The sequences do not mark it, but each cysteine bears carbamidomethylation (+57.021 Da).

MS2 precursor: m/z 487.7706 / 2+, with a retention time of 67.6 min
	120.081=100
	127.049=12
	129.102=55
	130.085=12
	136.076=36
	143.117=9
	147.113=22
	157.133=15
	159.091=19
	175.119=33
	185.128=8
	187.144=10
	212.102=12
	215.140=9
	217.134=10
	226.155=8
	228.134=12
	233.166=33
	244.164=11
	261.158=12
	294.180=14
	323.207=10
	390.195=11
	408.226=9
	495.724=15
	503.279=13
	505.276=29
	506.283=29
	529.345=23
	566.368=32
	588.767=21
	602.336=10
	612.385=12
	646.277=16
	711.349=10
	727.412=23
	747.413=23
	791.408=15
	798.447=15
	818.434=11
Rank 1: NLMIDIQK - 0.40 or VQMLLNEK - 0.15 or something else - 0.45
Peaks accounted for, taking the likeliest candidate: y1-H2O = 129.10; y6 = 747.41; y1 = 147.11; y4 = 503.28; b2 = 228.13; y1-NH3 = 130.09

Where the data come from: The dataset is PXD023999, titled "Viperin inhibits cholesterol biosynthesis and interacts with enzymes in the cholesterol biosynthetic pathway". Sample: Homo sapiens. The study asks how the antiviral protein viperin affects cholesterol biosynthesis and which proteins it binds. FLAG-tagged viperin or empty vector was expressed in HEK293T cells, and anti-FLAG immunoprecipitates were analysed by label-free proteomics in triplicate to define the viperin interactome. Experimental condition: strain: HEK293T; material: cells; genotype: 3x-FLAG-viperin overexpression; treatment: anti-FLAG pull-down; extract: anti-FLAG immunoprecipitation. Proteolysis was carried out with trypsin. The fragmentation method was HCD, and the measurements were made on Orbitrap Fusion.